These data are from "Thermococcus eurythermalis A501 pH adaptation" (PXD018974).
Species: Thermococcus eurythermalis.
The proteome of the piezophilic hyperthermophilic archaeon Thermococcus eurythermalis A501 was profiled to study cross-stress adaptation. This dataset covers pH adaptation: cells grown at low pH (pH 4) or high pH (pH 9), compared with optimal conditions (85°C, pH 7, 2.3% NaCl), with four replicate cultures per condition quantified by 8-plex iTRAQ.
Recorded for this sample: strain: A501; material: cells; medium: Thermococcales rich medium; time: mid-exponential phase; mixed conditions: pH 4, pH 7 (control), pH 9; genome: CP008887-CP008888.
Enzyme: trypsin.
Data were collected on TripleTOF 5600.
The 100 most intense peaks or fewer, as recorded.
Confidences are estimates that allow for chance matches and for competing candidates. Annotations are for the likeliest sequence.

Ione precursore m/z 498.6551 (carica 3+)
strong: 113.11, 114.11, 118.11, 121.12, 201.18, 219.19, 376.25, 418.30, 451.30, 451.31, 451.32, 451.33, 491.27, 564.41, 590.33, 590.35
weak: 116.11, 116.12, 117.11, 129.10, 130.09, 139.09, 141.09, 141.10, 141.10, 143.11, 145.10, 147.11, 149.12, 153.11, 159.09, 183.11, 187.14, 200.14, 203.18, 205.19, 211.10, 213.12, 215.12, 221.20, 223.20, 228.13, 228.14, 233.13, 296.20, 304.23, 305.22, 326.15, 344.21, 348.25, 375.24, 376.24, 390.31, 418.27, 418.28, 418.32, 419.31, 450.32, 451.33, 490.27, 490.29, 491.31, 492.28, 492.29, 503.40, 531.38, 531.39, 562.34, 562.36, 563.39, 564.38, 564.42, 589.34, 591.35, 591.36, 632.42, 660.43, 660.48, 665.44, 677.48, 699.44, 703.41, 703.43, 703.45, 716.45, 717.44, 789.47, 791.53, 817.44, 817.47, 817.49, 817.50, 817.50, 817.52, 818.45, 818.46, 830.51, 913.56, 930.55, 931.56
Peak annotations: 113.11 tag reporter, 114.11 tag reporter, 116.11 tag reporter, 116.12 tag reporter, 117.11 tag reporter, 118.11 tag reporter, 121.12 tag reporter, 305.22 intact tag, 348.25 a1, 376.25 b1, 451.32 y1, 491.27 b2, 492.28 b2 M+1, 562.34 a3, 564.41 y2, 590.35 b3, 591.35 b3 M+1, 591.36 b3 M+1, 677.48 y3, 703.43 b4, 789.47 a5, 791.53 y4, 817.47 b5, 930.55 b6
Best match: (itraq8)-ADVLNLLK(itraq8) 0.99
Chemical formula: C54[13C]14H120N16[15N]2O18
Calculated mass: 1492.9438 Da
Precursor error: -0.2 ppm
Intensity explained: 46%
Bond coverage: 7 of 7
Source protein: DNA primase DnaG (dnaG, A0A097QTT1)
Neutral mass: 1492.943 Da
Residues the ladder does not order: none